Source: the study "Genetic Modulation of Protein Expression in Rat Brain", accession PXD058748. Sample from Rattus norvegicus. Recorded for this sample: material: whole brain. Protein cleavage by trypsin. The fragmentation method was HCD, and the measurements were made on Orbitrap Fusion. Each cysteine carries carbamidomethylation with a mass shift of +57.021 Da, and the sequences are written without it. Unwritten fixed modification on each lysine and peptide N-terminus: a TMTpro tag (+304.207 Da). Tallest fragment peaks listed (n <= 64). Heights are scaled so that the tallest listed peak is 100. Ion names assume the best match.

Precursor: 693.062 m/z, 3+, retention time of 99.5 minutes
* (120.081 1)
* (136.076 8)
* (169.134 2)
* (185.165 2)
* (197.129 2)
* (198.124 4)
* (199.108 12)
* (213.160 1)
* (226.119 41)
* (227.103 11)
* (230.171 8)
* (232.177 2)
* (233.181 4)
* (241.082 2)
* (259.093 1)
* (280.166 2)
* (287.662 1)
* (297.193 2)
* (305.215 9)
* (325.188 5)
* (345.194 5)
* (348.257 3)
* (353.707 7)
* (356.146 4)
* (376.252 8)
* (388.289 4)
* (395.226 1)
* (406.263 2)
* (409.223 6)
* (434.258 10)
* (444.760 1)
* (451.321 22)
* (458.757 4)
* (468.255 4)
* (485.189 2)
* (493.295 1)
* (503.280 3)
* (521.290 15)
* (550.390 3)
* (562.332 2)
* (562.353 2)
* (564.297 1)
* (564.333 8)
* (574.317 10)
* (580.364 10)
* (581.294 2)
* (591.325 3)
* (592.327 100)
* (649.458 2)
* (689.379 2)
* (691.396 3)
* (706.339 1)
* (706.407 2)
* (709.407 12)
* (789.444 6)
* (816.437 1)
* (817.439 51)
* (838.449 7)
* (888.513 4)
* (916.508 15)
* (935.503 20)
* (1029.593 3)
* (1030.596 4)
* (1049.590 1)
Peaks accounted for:
mz,ion
185.17,VL-28 internal
198.12,PQ-28 internal
199.11,PE-28 internal
213.16,VL internal
226.12,PQ internal
227.10,PE internal
241.08,EE-18 internal
259.09,EE internal
305.22,cleaved tag
325.19,PQV internal
356.15,PEE internal
406.26,a1
434.26,b1
451.32,y1
468.26,y5(2+)
485.19,PEEE internal
493.30,a2
503.28,b2-18
521.29,b2
562.35,y2-18
564.33,a3
574.32,b3-18
580.36,y2
592.33,b3
689.38,b4
691.40,y3-18
709.41,y3
789.44,a5
817.44,b5
838.45,y4
888.51,a6
916.51,b6
935.50,y5
1029.59,b7
1030.60,b7 13C
Proposed peptide: ESAPQVLLPEEEK
Estimated confidence: 0.99
Theoretical neutral mass: 2076.1600 Da
Protein match: Rho guanine nucleotide exchange factor 7 (Arhgef7, O55043)
Organism: Rattus norvegicus
Observed mass: 2076.164 Da
Residues the ladder does not order: none